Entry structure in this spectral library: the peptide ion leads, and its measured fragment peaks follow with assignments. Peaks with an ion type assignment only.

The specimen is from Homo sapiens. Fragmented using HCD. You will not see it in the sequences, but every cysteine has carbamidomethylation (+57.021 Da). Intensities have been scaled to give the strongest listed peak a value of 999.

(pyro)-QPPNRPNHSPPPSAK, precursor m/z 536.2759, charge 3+
(596.342, 999) <y(6)>
(499.289, 662) <y(5)>
(787.386, 479) <b(7)>
(181.098, 320) <a(2)>
(530.272, 294) <precursor-H2O^3>
(129.103, 294) <y(1)-H2O>
(209.093, 292) <b(2)>
(110.072, 270) <imm(H)>
(497.731, 261) <b(9)-NH3^2>
(462.727, 259) <b(8)^2>
(506.243, 240) <b(9)^2>
(683.375, 233) <y(7)>
(576.291, 218) <b(5)>
(1011.477, 213) <b(9)>
(147.113, 206) <y(1)>
(298.675, 198) <y(6)^2>
(130.087, 184) <y(1)-NH3>
(402.239, 175) <y(4)>
(497.238, 158) <b(9)-H2O^2>
(481.278, 156) <y(5)-H2O>
(699.865, 151) <y(13)^2>
(454.214, 138) <b(8)-NH3^2>
(578.334, 127) <y(6)-H2O>
(924.444, 107) <b(8)>
(545.767, 93) <b(10)-H2O^2>
(218.151, 91) <y(2)>
(379.197, 79) <SPPP internal>
(282.145, 70) <SPP internal>
(264.135, 70) <SPP-H2O internal>
(225.099, 68) <HS internal>
(686.330, 68) <b(13)-H2O^2>
(690.860, 67) <y(13)-H2O^2>
(195.113, 65) <PP internal>
(759.391, 61) <a(7)>
(157.098, 60) <SP-CO internal>
(554.771, 57) <b(10)^2>
(167.082, 57) <SP-H2O internal>
(305.182, 55) <y(3)>
(368.205, 52) <PNR internal>
(212.104, 51) <PN internal>
(353.183, 51) <PPSA internal>
(185.093, 49) <SP internal>
(993.474, 47) <b(9)-H2O>
(453.721, 46) <b(8)-H2O^2>
(250.148, 43) <y(5)^2>
(184.109, 43) <PN-CO internal>
(603.295, 26) <b(11)^2>
(994.457, 26) <b(9)-NH3>
(384.225, 26) <y(4)-H2O>
Confidence: 99%